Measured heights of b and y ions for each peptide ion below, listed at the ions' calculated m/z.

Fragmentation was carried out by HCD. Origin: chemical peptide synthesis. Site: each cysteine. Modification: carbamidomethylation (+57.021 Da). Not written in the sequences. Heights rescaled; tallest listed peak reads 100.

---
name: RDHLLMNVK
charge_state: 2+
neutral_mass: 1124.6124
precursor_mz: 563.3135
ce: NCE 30
mz: [147.113, 246.181, 272.135, 318.185, 360.224, 383.705, 409.194, 440.727, 490.261, 491.265, 522.278, 604.349, 635.362, 766.403, 854.492, 880.446, 979.514]
intensity: [62, 20, 14, 16, 16, 24, 5, 100, 21, 19, 17, 7, 25, 27, 5, 45, 24]
annotation: ["y1", "y2", "b2", "b5^2+", "y3", "b6^2+", "b3", "b7^2+", "b8^2+", "y4", "b4", "y5", "b5", "b6", "y7", "b7", "b8"]

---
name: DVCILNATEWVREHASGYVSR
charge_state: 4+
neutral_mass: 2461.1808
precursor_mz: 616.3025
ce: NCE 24
mz: [215.103, 375.133, 488.217, 559.609, 581.292, 583.289, 601.301, 621.303, 658.998, 696.692, 723.865, 750.036, 786.381, 788.387, 838.911, 874.429, 931.451, 987.993]
intensity: [16, 14, 4, 2, 3, 3, 2, 19, 52, 41, 2, 100, 5, 3, 4, 3, 10, 9]
annotation: ["b2", "b3", "b4", "y14^3+", "y10^2+", "y15^3+", "b5", "y16^3+", "y17^3+", "y18^3+", "y12^2+", "y19^3+", "b7", "y13^2+", "y14^2+", "y15^2+", "y16^2+", "y17^2+"]

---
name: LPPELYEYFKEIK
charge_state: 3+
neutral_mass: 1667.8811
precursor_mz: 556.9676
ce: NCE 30
mz: [147.113, 211.144, 259.171, 260.197, 332.705, 389.239, 414.237, 437.239, 478.758, 517.334, 550.324, 560.290, 616.832, 640.832, 664.403, 681.353, 705.353, 713.387, 729.879, 778.406, 827.466, 842.429, 956.509, 1119.572, 1232.656, 1361.699]
intensity: [9, 17, 1, 17, 1, 3, 5, 3, 1, 6, 1, 2, 7, 1, 8, 7, 4, 1, 100, 26, 10, 1, 10, 14, 11, 4]
annotation: ["y1", "b2", "y4^2+", "y2", "y5^2+", "y3", "y6^2+", "b4", "y7^2+", "y4", "b5", "y8^2+", "y9^2+", "b10^2+", "y5", "y10^2+", "b11^2+", "b6", "y11^2+", "y12^2+", "y6", "b7", "y7", "y8", "y9", "y10"]

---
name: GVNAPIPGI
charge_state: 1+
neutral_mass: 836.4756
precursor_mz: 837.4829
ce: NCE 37
mz: [132.102, 157.097, 189.123, 271.140, 286.176, 342.177, 399.260, 439.230, 496.313, 552.314, 567.350, 706.388]
intensity: [1, 17, 4, 68, 100, 21, 2, 18, 1, 5, 1, 1]
annotation: ["y1", "b2", "y2", "b3", "y3", "b4", "y4", "b5", "y5", "b6", "y6", "b8"]

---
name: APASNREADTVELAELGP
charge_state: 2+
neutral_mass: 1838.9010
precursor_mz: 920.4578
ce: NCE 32
mz: [116.071, 169.097, 173.092, 240.134, 286.176, 415.219, 456.712, 486.256, 507.236, 556.770, 597.310, 621.291, 677.833, 713.352, 726.353, 777.873, 797.390, 834.415, 912.417, 1013.465, 1112.533, 1241.576, 1354.660, 1425.697, 1554.740, 1667.823, 1724.845]
intensity: [18, 4, 34, 2, 10, 3, 2, 1, 10, 14, 2, 100, 51, 18, 5, 14, 5, 1, 15, 10, 17, 35, 13, 11, 15, 2, 2]
annotation: ["y1", "b2", "y2", "b3", "y3", "y4", "b9^2+", "y5", "b10^2+", "b11^2+", "b6", "b12^2+", "b13^2+", "b14^2+", "b7", "b15^2+", "b8", "b16^2+", "b9", "b10", "b11", "b12", "b13", "b14", "b15", "b16", "b17"]

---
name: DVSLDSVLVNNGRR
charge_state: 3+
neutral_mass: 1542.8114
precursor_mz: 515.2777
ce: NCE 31
mz: [175.119, 215.103, 302.135, 358.202, 388.242, 414.744, 464.278, 507.794, 565.307, 616.327, 621.849, 665.365, 715.396, 828.480]
intensity: [5, 9, 2, 1, 1, 2, 2, 17, 21, 1, 14, 100, 1, 1]
annotation: ["y1", "b2", "b3", "y6^2+", "y3", "y7^2+", "y8^2+", "y9^2+", "y10^2+", "y5", "y11^2+", "y12^2+", "y6", "y7"]

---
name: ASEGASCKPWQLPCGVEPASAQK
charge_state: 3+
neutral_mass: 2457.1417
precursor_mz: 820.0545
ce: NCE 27
mz: [147.113, 159.076, 345.140, 416.178, 433.241, 523.750, 572.277, 601.330, 601.767, 628.819, 658.309, 730.373, 815.361, 829.441, 834.414, 886.463, 898.462, 978.477, 1021.993, 1046.494, 1057.511, 1074.467, 1086.022, 1143.546, 1202.526, 1256.630, 1315.610]
intensity: [4, 6, 5, 6, 3, 4, 100, 25, 17, 14, 14, 15, 4, 5, 3, 17, 7, 4, 17, 15, 8, 8, 17, 89, 10, 9, 21]
annotation: ["y1", "b2", "b4", "b5", "y4", "y10^2+", "y11^2+", "y6", "b11^2+", "y12^2+", "b12^2+", "y7", "b15^2+", "y8", "y15^2+", "y9", "y16^2+", "y17^2+", "y18^2+", "y10", "y19^2+", "b10", "y20^2+", "y11", "b11", "y12", "b12"]

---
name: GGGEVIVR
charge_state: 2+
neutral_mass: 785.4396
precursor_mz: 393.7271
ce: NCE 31
mz: [115.050, 172.072, 175.119, 243.674, 274.187, 301.114, 387.271, 486.340, 615.382, 672.404]
intensity: [23, 17, 44, 2, 33, 10, 77, 100, 19, 29]
annotation: ["b2", "b3", "y1", "y4^2+", "y2", "b4", "y3", "y4", "y5", "y6"]

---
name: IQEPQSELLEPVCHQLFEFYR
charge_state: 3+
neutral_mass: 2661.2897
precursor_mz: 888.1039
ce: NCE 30
mz: [242.150, 371.193, 485.251, 748.361, 761.362, 812.882, 869.424, 925.967, 990.488, 1034.004, 1089.530, 1139.563, 1146.560, 1211.081, 1495.715, 1624.758]
intensity: [100, 54, 12, 55, 11, 13, 20, 26, 13, 43, 9, 10, 88, 16, 50, 11]
annotation: ["b2", "b3", "y3", "y11^2+", "y5", "y12^2+", "y13^2+", "y14^2+", "y15^2+", "y16^2+", "b18^2+", "y8", "y18^2+", "y19^2+", "y11", "y12"]

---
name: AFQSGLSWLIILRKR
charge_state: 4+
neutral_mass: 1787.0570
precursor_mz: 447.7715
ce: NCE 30
mz: [175.119, 219.113, 266.861, 286.703, 303.214, 304.555, 343.245, 347.171, 366.582, 395.592, 399.787, 434.203, 456.329, 481.305, 491.225, 549.369, 592.885, 604.309, 649.427, 677.938, 685.483, 691.341, 721.454]
intensity: [10, 10, 1, 1, 1, 2, 10, 3, 3, 3, 49, 1, 100, 1, 8, 59, 72, 4, 3, 8, 2, 3, 8]
annotation: ["y1", "b2", "y6^3+", "y4^2+", "y2", "y7^3+", "y5^2+", "b3", "y8^3+", "y9^3+", "y6^2+", "b4", "y7^2+", "y12^3+", "b5", "y8^2+", "y9^2+", "b6", "y10^2+", "y11^2+", "y5", "b7", "y12^2+"]

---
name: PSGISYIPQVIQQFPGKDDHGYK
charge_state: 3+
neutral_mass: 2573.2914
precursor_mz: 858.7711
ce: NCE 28
mz: [147.113, 185.092, 242.114, 310.176, 355.198, 367.198, 442.230, 504.257, 508.743, 582.278, 605.293, 619.283, 710.336, 718.377, 734.310, 766.878, 815.430, 816.412, 919.427, 928.968, 943.488, 985.510, 1016.480, 1042.557, 1067.042, 1110.558, 1155.641, 1163.548, 1195.611, 1291.607, 1419.665, 1532.749, 1856.929]
intensity: [3, 29, 47, 3, 48, 11, 16, 31, 11, 5, 27, 9, 4, 45, 5, 6, 6, 8, 4, 100, 7, 17, 49, 11, 10, 22, 5, 12, 6, 4, 7, 5, 5]
annotation: ["y1", "b2", "b3", "y2", "b4", "y3", "b5", "y4", "y9^2+", "y10^2+", "b6", "y5", "y12^2+", "b7", "y6", "y13^2+", "b8", "y14^2+", "y8", "y16^2+", "b9", "y17^2+", "y9", "b10", "y18^2+", "y19^2+", "b11", "y10", "y21^2+", "y11", "y12", "y13", "y16"]

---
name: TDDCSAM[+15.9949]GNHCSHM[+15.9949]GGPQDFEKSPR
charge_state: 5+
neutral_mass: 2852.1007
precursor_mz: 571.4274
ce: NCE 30
mz: [175.119, 217.082, 272.172, 332.109, 359.204, 382.208, 487.299, 609.299, 616.341, 682.817, 686.295, 735.307, 758.986, 787.997, 878.437]
intensity: [17, 100, 12, 44, 39, 40, 42, 53, 29, 35, 68, 57, 63, 57, 16]
annotation: ["y1", "b2", "y2", "b3", "y3", "y6^2+", "y4", "y11^2+", "y5", "y12^2+", "y18^3+", "y19^3+", "y20^3+", "y21^3+", "y7"]